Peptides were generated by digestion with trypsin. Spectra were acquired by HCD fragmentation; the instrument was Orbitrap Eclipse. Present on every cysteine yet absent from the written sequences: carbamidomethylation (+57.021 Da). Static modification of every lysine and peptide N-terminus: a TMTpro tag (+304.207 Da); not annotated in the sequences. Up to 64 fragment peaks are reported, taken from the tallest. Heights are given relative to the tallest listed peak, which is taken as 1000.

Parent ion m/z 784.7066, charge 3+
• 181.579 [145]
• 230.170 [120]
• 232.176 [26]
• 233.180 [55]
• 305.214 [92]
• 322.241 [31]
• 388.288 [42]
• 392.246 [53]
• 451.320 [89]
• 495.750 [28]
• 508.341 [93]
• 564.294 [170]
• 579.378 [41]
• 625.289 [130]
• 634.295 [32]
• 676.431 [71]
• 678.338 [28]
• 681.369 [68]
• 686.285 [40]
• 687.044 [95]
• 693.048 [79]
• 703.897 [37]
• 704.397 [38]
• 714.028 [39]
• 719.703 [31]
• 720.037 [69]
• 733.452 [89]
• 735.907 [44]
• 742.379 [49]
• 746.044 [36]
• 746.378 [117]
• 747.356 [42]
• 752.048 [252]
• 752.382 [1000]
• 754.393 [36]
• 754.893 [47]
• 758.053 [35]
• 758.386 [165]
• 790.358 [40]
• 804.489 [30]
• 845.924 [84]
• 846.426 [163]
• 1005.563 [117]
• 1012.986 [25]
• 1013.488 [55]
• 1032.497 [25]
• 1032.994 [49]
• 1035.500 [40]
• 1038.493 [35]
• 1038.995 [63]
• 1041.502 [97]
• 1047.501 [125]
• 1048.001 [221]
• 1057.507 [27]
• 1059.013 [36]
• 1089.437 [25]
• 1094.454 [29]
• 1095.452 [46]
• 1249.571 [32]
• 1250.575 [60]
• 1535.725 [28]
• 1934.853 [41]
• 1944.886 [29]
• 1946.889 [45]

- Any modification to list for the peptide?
  Yes. To report: phosphorylation on S6.

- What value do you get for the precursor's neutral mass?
  Evaluating 3 × (m/z − 1.00728) gives 2351.098 Da.

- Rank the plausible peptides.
  SGDGGS(ph)SRSGDGGSAGPAGK
Confidence in the match: 90%
Lower-ranked matches: SGDGGSS(ph)RSGDGGSAGPAGK [5%]

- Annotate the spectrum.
  y1 (451.320); y2 (508.341); y3 (579.378); y4 (676.431); y5 (733.452); y6 (804.489); y9 (1005.563); y14++ (754.393); b1 (392.246); b3 (564.294); b5 (678.338); y17-H3PO4++ (845.924); b6-H3PO4 (747.356); b8-H3PO4++ (495.750); b11-H3PO4 (1249.571); b11-H3PO4++ (625.289); prec-H3PO4+++ (752.048); intact tag (305.214); y14++ iso1 (754.893); y17-H3PO4++ iso1 (846.426)

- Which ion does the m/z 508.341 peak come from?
  The identity of the m/z 508.341 peak is y2: the last 2 residues (GK), charge 1+.

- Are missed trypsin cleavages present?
  1, on the C-terminal side of R8.

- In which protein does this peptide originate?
  Protein CDV3 (Cdv3, Q4VAA2), residues 82 to 101.

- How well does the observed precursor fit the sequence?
  Error -0.9 ppm vs. calculated m/z 784.7073.